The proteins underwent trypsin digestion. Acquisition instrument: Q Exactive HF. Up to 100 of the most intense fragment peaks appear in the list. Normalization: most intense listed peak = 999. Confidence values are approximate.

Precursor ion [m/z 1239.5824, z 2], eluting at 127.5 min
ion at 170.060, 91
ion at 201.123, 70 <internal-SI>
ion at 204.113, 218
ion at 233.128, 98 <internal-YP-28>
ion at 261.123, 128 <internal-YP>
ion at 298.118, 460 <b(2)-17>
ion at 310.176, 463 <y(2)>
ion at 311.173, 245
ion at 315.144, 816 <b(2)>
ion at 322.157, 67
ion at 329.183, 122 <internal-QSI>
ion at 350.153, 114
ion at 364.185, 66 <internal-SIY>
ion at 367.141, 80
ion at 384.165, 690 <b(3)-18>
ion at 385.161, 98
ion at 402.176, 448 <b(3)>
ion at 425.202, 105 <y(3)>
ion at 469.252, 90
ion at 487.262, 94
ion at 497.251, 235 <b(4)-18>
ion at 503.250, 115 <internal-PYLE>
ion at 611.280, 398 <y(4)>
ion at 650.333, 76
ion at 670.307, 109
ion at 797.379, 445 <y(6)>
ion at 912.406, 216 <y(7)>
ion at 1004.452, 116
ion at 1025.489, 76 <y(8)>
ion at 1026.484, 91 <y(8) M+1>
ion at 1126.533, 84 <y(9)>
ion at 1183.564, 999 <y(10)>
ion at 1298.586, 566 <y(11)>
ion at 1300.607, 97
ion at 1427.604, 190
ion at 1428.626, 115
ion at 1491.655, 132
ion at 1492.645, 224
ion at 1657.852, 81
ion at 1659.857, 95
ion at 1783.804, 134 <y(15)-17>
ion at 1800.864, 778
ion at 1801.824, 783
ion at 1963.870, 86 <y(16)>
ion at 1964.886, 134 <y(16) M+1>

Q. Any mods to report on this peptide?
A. Yes, the peptide has deamidation on N10.

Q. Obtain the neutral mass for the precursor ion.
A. With 1.00728 as the proton mass, (m/z − 1.00728) × 2 = 2477.150 Da.

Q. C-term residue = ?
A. K = lysine.

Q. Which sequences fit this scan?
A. WQSIYPYLEN[Deamidated]GTLDSVWDYK (confidence 0.99)

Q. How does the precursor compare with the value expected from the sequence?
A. Theoretical m/z 1239.5786; mass error +3.0 ppm.